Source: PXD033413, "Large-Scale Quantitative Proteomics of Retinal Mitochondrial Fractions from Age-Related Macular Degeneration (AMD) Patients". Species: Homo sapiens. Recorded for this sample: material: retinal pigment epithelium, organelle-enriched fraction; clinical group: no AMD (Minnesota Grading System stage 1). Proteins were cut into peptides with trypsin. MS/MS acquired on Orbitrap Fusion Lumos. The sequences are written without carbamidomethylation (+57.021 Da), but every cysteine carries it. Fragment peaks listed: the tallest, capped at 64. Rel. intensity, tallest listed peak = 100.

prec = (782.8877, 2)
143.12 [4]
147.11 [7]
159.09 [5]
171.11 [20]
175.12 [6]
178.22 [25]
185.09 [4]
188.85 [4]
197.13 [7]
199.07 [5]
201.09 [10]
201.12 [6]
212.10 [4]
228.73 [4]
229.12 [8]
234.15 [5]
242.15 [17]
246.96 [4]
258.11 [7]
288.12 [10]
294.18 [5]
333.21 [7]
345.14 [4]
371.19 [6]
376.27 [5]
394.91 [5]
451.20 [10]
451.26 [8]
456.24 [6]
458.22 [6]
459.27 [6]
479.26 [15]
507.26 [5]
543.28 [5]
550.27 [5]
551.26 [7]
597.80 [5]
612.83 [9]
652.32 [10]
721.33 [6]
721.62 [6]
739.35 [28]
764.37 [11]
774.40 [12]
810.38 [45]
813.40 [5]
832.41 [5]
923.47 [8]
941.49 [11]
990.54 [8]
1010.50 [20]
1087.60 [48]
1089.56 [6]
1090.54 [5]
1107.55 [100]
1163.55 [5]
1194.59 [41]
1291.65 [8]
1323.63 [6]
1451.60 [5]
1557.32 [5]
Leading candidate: LGAESPSIASTSSTEK
Match confidence: 0.99
PTMs: none | Monoisotopic mass: 1563.7628 Da | Bonds covered: 11 of 15 | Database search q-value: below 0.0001 | Protein match: Plakophilin-4 (PKP4, Q99569) | Position in protein: 71-86 | Protein's organism: Homo sapiens | Observed mass: 1563.761 Da | Residues the ladder does not order: L1-G2, S12-E15
Ion assignments:
- 143.12: a2
- 147.11: y1
- 171.11: b2
- 185.09: internal SP
- 201.09: internal AE
- 201.12: internal SI
- 242.15: b3
- 258.11: internal GAE
- 288.12: internal AES
- 345.14: internal GAES
- 371.19: b4
- 456.24: internal PSIAS
- 458.22: b5
- 551.26: y5
- 597.80: y12^2
- 652.32: y6
- 721.33: y7-18
- 739.35: y7
- 810.38: y8
- 923.47: y9
- 1010.50: y10
- 1107.55: y11
- 1194.59: y12
- 1323.63: y13